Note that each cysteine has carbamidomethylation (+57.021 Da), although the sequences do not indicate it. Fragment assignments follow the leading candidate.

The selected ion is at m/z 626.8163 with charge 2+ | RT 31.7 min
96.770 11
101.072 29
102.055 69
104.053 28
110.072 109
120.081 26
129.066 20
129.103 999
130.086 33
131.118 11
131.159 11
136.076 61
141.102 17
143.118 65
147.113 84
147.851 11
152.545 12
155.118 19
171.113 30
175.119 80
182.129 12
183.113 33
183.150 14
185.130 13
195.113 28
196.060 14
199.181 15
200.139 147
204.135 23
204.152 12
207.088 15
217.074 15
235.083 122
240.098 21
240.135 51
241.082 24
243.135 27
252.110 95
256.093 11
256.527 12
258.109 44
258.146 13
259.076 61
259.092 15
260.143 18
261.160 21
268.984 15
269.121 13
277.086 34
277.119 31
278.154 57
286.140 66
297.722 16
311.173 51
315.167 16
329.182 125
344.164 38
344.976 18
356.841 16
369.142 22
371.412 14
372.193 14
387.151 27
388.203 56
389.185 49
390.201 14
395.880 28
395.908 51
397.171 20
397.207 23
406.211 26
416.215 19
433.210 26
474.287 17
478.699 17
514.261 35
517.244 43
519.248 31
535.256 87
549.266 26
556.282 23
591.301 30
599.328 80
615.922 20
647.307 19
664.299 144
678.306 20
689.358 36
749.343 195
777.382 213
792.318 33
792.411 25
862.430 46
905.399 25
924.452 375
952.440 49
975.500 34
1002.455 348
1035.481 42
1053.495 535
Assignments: 147.113 (y1), 278.154 (y2), 406.211 (y3), 535.256 (y4), 664.299 (y5), 777.382 (y6), 924.452 (y7), 1053.495 (y8), 591.301 (y9^2), 200.139 (b2), 329.182 (b3), 129.103 (y1-18), 130.086 (y1-17), 260.143 (y2-18), 388.203 (y3-18), 389.185 (y3-17), 517.244 (y4-18), 1035.481 (y8-18), 182.129 (b2-18), 183.113 (b2-17), 311.173 (b3-18), 369.142 (internal EEQ-18), 372.193 (internal EFL-18), 387.151 (internal EEQ), 390.201 (internal EFL), 519.248 (internal EFLE), 101.072 (imm Q), 102.055 (imm E), 104.053 (imm M), 120.081 (imm F)
Top hit: AKEFLEEQMK (prob. 99%)
Modifications: none
Elemental formula: C55H89N13O18S
Monoisotopic mass: 1251.6169 Da
Precursor error: +0.9 ppm
Backbone bonds with an ion: 9 of 9
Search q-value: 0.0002
Observed mass: 1251.618 Da
Order not shown by the fragments: none

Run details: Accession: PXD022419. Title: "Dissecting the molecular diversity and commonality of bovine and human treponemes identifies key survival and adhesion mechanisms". Sample details: organism: Treponema phagedenis; material: cell pellet. Protease for the digest: trypsin. The instrument used was Q Exactive.